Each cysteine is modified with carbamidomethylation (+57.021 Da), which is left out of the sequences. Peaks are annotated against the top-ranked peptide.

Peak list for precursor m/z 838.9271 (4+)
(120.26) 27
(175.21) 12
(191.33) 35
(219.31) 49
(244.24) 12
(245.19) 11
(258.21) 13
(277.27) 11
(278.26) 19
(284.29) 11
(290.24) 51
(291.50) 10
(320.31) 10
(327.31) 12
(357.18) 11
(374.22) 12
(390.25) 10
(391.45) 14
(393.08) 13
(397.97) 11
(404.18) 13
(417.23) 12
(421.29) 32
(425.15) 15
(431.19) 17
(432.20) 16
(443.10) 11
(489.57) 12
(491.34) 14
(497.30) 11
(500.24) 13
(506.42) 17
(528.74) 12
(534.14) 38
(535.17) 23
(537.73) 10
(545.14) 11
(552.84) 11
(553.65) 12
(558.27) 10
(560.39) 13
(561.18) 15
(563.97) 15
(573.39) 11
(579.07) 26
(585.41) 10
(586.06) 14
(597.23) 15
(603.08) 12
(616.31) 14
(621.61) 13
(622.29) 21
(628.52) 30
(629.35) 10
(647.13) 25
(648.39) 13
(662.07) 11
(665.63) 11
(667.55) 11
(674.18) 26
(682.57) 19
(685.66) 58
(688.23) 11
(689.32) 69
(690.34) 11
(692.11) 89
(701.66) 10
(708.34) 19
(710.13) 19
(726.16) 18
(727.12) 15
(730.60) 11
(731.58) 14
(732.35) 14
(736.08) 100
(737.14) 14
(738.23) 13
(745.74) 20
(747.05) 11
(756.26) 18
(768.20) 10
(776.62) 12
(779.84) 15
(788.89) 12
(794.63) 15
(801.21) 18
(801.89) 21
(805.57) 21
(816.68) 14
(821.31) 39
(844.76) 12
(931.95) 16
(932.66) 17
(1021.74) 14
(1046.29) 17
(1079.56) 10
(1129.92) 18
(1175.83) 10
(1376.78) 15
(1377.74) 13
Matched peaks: 689.32 is b12++, 290.24 is b3, 219.31 is b2, 534.14 is b5, 191.33 is a2, 421.29 is b4, 120.26 is F immonium, 745.74 is b13++, 682.57 is y6, 932.66 is y18++ or b17-H2O++, 1376.78 is b12, 1377.74 is b12 M+1, 175.21 is y1, 585.41 is y5, 1175.83 is y22++
First choice: AFAMIIDKLEEDISSSMTN(deam)STAASRPPVTLR
Estimated probability: 0.65
Next best: AFAMIIDKLEEDISSSMTNSTAASRPPVTLR isolated at M+1, 0.20
Protein: Poly(rC)-binding protein 2 (Pcbp2, Q61990)

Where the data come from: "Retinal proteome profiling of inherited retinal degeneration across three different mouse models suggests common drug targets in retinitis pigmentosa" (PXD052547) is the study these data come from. Organism(s): Mus musculus. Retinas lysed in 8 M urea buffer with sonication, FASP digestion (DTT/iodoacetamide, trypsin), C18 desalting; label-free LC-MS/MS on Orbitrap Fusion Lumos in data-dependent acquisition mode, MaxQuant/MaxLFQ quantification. The sample: material: retina; genotype: RhoP23H/WT heterozygous; health: retinitis pigmentosa model (autosomal dominant). Digestion enzyme: trypsin. The measurements used Orbitrap Fusion Lumos as the mass spectrometer and HCD for fragmentation. Fragment m/z values are accurate only to about 0.5.